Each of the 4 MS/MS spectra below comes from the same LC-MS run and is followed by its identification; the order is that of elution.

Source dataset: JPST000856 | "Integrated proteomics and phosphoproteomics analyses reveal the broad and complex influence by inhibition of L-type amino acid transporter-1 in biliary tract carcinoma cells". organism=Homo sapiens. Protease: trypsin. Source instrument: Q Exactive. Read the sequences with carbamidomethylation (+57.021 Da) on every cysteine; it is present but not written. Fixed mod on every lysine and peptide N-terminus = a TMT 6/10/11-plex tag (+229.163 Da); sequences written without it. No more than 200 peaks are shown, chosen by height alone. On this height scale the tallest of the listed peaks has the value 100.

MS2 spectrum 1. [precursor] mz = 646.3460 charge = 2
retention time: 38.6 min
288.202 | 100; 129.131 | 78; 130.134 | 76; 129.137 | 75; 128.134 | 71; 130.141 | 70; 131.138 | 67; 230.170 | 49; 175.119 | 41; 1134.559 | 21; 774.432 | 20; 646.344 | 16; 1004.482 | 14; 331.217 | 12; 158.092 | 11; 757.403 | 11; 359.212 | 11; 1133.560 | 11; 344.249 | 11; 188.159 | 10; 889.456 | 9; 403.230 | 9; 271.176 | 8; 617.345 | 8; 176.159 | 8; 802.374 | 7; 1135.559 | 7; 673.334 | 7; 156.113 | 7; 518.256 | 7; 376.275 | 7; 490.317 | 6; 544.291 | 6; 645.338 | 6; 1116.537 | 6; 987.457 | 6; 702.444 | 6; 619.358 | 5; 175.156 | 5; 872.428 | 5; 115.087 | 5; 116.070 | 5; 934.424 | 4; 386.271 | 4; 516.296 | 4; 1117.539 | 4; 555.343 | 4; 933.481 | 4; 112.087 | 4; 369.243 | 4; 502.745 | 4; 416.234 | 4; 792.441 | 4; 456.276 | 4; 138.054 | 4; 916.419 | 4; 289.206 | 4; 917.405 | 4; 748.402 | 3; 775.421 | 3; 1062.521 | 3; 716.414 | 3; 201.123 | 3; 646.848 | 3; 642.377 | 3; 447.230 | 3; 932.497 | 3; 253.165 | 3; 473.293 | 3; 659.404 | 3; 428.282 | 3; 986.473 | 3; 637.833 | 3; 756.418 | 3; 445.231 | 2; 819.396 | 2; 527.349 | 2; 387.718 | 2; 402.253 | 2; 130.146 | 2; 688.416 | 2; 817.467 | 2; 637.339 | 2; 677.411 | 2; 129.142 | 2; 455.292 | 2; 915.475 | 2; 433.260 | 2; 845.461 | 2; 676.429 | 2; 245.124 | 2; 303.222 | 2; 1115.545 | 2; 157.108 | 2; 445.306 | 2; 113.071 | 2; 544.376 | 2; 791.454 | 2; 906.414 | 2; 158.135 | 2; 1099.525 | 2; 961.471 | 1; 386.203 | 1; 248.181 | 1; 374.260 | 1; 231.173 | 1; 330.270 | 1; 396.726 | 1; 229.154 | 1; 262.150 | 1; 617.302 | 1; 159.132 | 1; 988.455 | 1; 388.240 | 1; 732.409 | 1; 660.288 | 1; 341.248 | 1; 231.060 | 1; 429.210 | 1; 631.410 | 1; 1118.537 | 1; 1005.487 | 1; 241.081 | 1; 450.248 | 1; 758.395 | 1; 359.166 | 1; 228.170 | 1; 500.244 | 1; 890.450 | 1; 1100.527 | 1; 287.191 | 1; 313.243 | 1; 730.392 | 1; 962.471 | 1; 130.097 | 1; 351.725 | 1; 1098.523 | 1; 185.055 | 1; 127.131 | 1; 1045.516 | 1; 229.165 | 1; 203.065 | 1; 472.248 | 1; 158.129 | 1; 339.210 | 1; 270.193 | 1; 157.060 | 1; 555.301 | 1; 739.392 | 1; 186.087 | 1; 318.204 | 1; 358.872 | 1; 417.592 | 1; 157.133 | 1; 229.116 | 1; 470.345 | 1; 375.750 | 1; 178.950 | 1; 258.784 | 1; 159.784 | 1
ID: EGQEENK - probable, 90%
Monoisotopic mass: 1290.6821 Da; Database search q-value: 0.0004
Ion assignments:
376.275	y1 +K
490.317	y2 +N
619.358	y3 +E
748.402	y4 +E
933.481	y6 +GQ
359.212	b1 +E
416.234	b2 +G
544.291	b3 +Q
673.334	b4 +E
802.374	b5 +E
916.419	b6 +N
473.293	y2-17
730.392	y4-18
915.475	y6-18
331.217	a1
388.240	a2
516.296	a3
645.338	a4
637.339	precursor-18^2
637.833	precursor-17^2
646.344	precursor^2
230.170	whole tag
127.131	reporter ion
128.134	reporter ion
129.131	reporter ion
129.137	reporter ion
129.142	reporter ion
130.134	reporter ion
130.141	reporter ion
130.146	reporter ion
131.138	reporter ion
231.173	whole tag M+1
646.848	precursor^2 M+1

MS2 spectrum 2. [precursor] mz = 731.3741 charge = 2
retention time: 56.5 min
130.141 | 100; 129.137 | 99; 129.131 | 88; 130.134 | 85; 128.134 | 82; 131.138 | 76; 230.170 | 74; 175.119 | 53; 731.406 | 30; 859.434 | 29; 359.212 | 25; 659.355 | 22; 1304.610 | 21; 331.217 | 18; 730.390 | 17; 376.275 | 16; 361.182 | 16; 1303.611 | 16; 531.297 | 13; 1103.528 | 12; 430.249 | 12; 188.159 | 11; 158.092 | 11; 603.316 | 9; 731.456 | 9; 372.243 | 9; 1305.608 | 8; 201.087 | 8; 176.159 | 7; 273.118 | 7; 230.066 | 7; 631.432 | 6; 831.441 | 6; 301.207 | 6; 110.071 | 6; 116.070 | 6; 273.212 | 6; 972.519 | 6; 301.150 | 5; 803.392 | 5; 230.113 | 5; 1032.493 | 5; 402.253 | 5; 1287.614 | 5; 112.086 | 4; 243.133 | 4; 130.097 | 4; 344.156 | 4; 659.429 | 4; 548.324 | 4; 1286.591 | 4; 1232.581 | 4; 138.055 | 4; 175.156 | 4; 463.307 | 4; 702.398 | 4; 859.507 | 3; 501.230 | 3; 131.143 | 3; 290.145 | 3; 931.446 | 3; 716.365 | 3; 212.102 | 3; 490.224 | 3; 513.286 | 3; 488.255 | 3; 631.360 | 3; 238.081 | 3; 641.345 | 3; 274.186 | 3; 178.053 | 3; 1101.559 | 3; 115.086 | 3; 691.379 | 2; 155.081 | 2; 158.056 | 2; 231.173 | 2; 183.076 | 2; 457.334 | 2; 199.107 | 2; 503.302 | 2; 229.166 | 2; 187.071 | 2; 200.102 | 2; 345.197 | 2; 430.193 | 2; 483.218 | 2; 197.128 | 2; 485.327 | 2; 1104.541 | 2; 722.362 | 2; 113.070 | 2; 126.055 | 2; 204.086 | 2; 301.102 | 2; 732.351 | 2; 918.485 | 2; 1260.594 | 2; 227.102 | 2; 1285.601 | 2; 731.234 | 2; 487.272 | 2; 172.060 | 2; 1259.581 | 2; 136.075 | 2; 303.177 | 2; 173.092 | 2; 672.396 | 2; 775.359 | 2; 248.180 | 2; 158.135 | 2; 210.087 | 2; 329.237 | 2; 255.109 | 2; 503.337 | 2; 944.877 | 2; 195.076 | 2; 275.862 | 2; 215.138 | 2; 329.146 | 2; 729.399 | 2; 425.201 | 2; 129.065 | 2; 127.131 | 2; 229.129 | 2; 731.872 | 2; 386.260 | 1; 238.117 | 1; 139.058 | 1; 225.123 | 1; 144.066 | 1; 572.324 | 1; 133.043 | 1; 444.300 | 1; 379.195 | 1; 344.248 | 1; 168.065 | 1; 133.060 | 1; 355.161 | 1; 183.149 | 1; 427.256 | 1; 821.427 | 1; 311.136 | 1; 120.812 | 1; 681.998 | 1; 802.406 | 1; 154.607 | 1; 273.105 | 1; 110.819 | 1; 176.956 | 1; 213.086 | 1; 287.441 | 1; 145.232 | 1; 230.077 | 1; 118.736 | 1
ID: EATQAEIEADR - confident, 99%
Monoisotopic mass: 1460.7310 Da; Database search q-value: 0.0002
Ion assignments:
175.119	y1 +R
290.145	y2 +D
361.182	y3 +A
490.224	y4 +E
803.392	y7 +AEI
931.446	y8 +Q
1032.493	y9 +T
1103.528	y10 +A
359.212	b1 +E
430.249	b2 +A
531.297	b3 +T
659.355	b4 +Q
859.434	b6 +AE
972.519	b7 +I
1101.559	b8 +E
1287.614	b10 +AD
158.092	y1-17
273.118	y2-17
344.156	y3-17
513.286	b3-18
641.345	b4-18
331.217	a1
402.253	a2
503.302	a3
631.360	a4
831.441	a6
722.362	precursor-18^2
155.081	AT-18 internal
173.092	AT internal
183.076	AE-18 internal
187.071	AD internal
200.102	QA internal
201.087	AE internal
212.102	TQ-18 internal
215.138	EI-28 internal
225.123	EI-18 internal
230.113	TQ internal
243.133	EI internal
301.150	ATQ internal
311.136	QAE-18 internal
329.146	QAE internal
430.193	TQAE internal
112.086	immonium R-17
230.170	whole tag
127.131	reporter ion
128.134	reporter ion
129.131	reporter ion
129.137	reporter ion
130.134	reporter ion
130.141	reporter ion
131.138	reporter ion
131.143	reporter ion
231.173	whole tag M+1
1104.541	y10 M+1

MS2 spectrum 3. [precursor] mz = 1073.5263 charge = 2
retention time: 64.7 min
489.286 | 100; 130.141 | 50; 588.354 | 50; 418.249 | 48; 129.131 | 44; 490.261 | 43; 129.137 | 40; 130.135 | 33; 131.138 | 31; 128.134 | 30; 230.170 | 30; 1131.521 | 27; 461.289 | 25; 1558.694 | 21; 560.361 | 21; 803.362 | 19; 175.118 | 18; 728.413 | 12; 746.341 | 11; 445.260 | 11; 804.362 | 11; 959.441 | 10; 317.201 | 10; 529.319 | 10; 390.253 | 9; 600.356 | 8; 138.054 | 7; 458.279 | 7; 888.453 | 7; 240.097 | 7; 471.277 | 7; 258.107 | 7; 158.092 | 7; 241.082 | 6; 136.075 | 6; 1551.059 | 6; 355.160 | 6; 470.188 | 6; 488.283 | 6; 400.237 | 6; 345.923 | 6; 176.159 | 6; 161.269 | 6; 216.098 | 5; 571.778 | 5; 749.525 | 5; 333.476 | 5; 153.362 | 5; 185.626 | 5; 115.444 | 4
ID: STAVPSAGDTAPEQDSVER - probable, 90%
Monoisotopic mass: 2145.0389 Da; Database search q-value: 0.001
Ion assignments:
175.118	y1 +R
490.261	y4 +SVE
959.441	y8
1131.521	y10 +TA
1558.694	y15
317.201	b1 +S
418.249	b2 +T
489.286	b3 +A
588.354	b4 +V
158.092	y1-17
400.237	b2-18
471.277	b3-18
390.253	a2
461.289	a3
560.361	a4
216.098	SAG internal
240.097	EQ-18 internal
258.107	EQ internal
355.160	PEQ internal
470.188	PEQD internal
230.170	whole tag
128.134	reporter ion
129.131	reporter ion
129.137	reporter ion
130.135	reporter ion
130.141	reporter ion
131.138	reporter ion

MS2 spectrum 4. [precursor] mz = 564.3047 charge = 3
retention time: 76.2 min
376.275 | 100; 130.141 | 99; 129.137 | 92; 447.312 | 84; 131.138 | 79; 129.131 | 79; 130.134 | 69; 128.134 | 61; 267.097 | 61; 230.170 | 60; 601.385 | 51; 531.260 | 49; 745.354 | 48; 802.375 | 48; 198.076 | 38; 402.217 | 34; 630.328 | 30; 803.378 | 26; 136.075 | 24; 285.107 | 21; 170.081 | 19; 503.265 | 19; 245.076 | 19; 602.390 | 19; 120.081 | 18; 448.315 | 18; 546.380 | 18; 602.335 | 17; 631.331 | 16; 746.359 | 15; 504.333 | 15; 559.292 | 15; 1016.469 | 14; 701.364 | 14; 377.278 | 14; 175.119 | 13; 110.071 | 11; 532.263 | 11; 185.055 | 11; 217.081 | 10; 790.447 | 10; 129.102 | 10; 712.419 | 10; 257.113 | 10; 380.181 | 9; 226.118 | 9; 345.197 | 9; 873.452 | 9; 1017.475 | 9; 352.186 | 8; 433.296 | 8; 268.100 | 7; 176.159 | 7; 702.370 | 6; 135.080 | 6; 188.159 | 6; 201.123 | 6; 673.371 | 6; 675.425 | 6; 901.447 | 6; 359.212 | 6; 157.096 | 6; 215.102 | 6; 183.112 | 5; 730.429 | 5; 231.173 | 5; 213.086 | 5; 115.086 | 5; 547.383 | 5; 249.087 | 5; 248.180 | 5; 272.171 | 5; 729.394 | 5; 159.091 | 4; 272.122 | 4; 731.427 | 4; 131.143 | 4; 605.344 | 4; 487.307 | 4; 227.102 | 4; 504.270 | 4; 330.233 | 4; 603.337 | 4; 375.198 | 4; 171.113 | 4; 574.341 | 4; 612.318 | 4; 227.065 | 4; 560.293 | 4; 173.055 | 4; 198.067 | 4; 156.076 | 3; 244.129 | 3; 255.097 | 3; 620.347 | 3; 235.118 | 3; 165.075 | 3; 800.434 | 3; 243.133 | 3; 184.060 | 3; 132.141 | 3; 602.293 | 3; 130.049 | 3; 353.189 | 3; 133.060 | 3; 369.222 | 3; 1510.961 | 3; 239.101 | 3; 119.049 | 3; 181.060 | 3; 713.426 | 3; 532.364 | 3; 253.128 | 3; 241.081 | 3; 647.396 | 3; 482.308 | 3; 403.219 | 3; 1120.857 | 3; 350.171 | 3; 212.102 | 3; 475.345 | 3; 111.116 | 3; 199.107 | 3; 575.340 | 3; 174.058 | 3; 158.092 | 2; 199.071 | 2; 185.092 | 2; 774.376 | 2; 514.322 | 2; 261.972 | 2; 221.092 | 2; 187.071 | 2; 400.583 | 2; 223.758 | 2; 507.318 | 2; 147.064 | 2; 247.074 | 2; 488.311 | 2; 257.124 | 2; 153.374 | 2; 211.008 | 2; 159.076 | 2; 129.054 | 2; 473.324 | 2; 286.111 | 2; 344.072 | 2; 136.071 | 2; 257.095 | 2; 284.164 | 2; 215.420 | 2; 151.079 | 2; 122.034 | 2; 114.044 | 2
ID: GDEVDGVDEVAK - probable, 90%
Monoisotopic mass: 1689.8827 Da; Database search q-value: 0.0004
Ion assignments:
376.275	y1 +K
447.312	y2 +A
546.380	y3 +V
675.425	y4 +E
790.447	y5 +D
402.217	b2 +GD
531.260	b3 +E
630.328	b4 +V
745.354	b5 +D
802.375	b6 +G
901.447	b7 +V
1016.469	b8 +D
612.318	b4-18
503.265	a3
602.335	a4
774.376	a6
873.452	a7
272.122	VDG internal
230.170	whole tag
128.134	reporter ion
129.131	reporter ion
129.137	reporter ion
130.134	reporter ion
130.141	reporter ion
131.138	reporter ion
131.143	reporter ion
132.141	reporter ion M+1
231.173	whole tag M+1
377.278	y1 M+1
403.219	b2 M+1
448.315	y2 M+1
504.270	a3 M+1
532.263	b3 M+1
547.383	y3 M+1
603.337	a4 M+1
631.331	b4 M+1
746.359	b5 M+1
803.378	b6 M+1
1017.475	b8 M+1